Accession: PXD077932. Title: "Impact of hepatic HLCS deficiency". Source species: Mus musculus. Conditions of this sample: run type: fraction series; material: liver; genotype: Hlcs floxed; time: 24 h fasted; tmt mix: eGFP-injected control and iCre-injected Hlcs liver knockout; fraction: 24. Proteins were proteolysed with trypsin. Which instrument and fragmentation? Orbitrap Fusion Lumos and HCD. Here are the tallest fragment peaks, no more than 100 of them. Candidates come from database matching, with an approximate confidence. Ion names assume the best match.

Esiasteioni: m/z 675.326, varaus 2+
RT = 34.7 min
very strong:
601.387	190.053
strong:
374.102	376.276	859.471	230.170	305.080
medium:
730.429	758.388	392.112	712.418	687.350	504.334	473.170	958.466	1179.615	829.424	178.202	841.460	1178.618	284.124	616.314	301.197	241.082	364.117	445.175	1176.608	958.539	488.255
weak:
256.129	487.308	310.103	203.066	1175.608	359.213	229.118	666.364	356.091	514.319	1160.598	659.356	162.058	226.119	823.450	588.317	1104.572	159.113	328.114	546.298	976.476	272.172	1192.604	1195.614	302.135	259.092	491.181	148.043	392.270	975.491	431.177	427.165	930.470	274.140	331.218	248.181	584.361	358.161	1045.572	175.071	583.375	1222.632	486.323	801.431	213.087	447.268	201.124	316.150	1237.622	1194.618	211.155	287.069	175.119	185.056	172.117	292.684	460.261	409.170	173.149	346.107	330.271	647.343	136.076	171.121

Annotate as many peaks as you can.
376.276 y1 +K(tmt), 504.334 y2 +Q, 601.387 y3 +P, 730.429 y4 +E, 859.471 y5 +E, 958.539 y6 +V, 1045.572 y7 +S, 1160.598 y8 +D, 190.053 b1 +(ac)-M(ox), 305.080 b2 +D, 392.112 b3 +S, 491.181 b4 +V, 486.323 y2-H2O, 487.308 y2-NH3, 583.375 y3-H2O, 584.361 y3-NH3, 712.418 y4-H2O, 841.460 y5-H2O, 241.082 b2-CH4SO, 287.069 b2-H2O, 328.114 b3-CH4SO, 374.102 b3-H2O, 473.170 b4-H2O, 162.058 a1, 364.117 a3, 175.071 internal DS-CO, 185.056 internal DS-H2O, 201.124 internal VE-CO, 203.066 internal DS, 226.119 internal PQ, 229.118 internal VE, 259.092 internal EE, 284.124 internal DSV-H2O, 302.135 internal DSV, 316.150 internal SVE, 358.161 internal VEE, 431.177 internal DSVE, 230.170 intact tag

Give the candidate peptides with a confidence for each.
(ac)-M(ox)DSVEEPQK(tmt), 99%